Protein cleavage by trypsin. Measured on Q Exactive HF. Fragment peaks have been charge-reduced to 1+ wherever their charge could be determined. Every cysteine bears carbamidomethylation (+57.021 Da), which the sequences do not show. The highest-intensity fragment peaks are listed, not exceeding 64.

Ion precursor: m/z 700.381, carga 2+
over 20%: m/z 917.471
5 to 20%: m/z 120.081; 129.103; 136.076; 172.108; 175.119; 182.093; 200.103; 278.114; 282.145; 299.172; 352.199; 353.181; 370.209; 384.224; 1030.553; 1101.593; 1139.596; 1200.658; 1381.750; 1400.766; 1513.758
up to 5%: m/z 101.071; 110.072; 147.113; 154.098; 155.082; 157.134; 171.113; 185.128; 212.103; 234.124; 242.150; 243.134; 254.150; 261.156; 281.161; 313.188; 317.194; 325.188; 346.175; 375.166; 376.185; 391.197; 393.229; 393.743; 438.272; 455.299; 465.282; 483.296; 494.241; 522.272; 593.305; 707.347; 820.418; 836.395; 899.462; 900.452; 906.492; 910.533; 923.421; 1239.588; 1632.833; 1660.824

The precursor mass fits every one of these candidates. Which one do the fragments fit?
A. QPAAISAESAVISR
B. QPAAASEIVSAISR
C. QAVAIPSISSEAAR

C.

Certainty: very strong, 99%
Ions assigned: 101.07 is a1; 157.13 is int AI-CO; 171.11 is int AV; 172.11 is a2; 175.12 is y1; 182.09 is b2-H2O; 185.13 is int AI; 200.10 is b2; 242.15 is int AVA; 281.16 is b3-H2O; 282.15 is b3-NH3; 299.17 is b3; 317.19 is y3; 352.20 is b4-H2O; 353.18 is b4-NH3; 370.21 is b4; 455.30 is a5; 465.28 is b5-H2O; 483.30 is b5; 820.42 is y8; 899.46 is y9-H2O; 900.45 is y9-NH3; 917.47 is y9; 1030.55 is y10; 1101.59 is y11; 1200.66 is y12